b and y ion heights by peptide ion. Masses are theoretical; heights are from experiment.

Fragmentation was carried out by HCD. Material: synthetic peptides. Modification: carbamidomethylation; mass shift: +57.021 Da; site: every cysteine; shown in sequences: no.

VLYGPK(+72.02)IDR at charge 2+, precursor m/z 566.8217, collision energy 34
175.119	20	y1
213.160	30	b2
290.146	5	y2
350.703	38	y5^2
376.223	1	b3
379.214	19	y6^2
403.230	9	y3
433.245	1	b4
460.745	16	y7^2
517.287	2	y8^2
603.346	7	y4
700.399	36	y5
757.420	80	y6
920.484	100	y7
1033.568	10	y8

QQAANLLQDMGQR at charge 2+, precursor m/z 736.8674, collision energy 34
175.119	63	y1
257.124	44	b2
328.162	13	b3
360.199	23	y3
491.239	93	y4
606.266	35	y5
608.809	7	y11^2
734.325	80	y6
847.409	100	y7
960.493	50	y8
1074.536	66	y9
1113.536	11	b10
1145.573	51	y10
1216.610	94	y11

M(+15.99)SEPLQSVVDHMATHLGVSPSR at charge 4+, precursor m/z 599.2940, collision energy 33
175.119	12	y1
235.075	50	b2
359.204	13	y3
364.117	36	b3
426.738	15	y8^2
431.556	3	y12^3
446.236	30	y4
461.170	4	b4
469.898	2	y13^3
477.262	5	y9^2
502.921	2	y14^3
512.780	6	y10^2
545.304	15	y5
564.954	6	y16^3
574.254	4	b5
578.301	8	y11^2
602.326	100	y6
607.641	7	y17^3
645.335	9	y18^3
646.830	38	y12^2
650.313	3	b18^3
677.686	36	y19^3
702.313	3	b6
704.344	18	y13^2
715.410	34	y7
753.878	36	y14^2
789.345	3	b7
803.412	13	y15^2
846.928	55	y16^2
852.469	17	y8
910.957	24	y17^2
953.516	14	y9
967.499	14	y18^2
1016.026	5	y19^2
1024.553	26	y10
1155.594	13	y11
1292.653	5	y12
1370.608	2	b12
1407.680	4	y13

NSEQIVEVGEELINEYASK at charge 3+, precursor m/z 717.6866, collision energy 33
147.113	17	y1
202.082	20	b2
234.145	34	y2
305.182	36	y3
331.125	18	b3
412.711	4	y7^2
459.183	43	b4
468.245	42	y4
469.253	11	y8^2
572.267	47	b5
597.288	26	y5
598.296	11	y10^2
671.336	26	b6
711.331	100	y6
800.378	27	b7
824.415	88	y7
899.447	20	b8
937.499	41	y8
956.468	6	b9
1066.542	26	y9
1085.511	7	b10
1195.584	8	y10
1214.554	6	b11
1252.606	28	y11
1351.674	6	y12
1480.717	4	y13

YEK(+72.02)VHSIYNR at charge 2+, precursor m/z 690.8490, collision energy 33
175.119	17	y1
289.162	4	y2
293.113	7	b2
395.204	20	y6^2
444.738	2	y7^2
452.225	14	y3
493.229	60	b3
544.796	25	y8^2
565.309	12	y4
592.298	7	b4
609.317	7	y9^2
652.341	53	y5
729.357	7	b5
789.400	100	y6
816.389	6	b6
888.469	49	y7
929.473	4	b7
1088.585	25	y8
1092.536	2	b8
1217.627	5	y9

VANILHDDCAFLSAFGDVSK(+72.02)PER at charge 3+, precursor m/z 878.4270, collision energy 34
171.113	4	b2
175.119	33	y1
285.156	8	b3
304.162	2	y2
398.240	3	b4
401.214	65	y3
511.324	3	b5
601.330	26	y4
648.383	9	b6
688.362	55	y5
689.354	21	y12^2
763.410	7	b7
787.431	44	y6
878.437	16	b8
902.458	27	y7
959.479	100	y8
1106.548	76	y9
1117.033	4	b20^2
1177.585	23	y10
1264.617	42	y11
1377.701	8	y12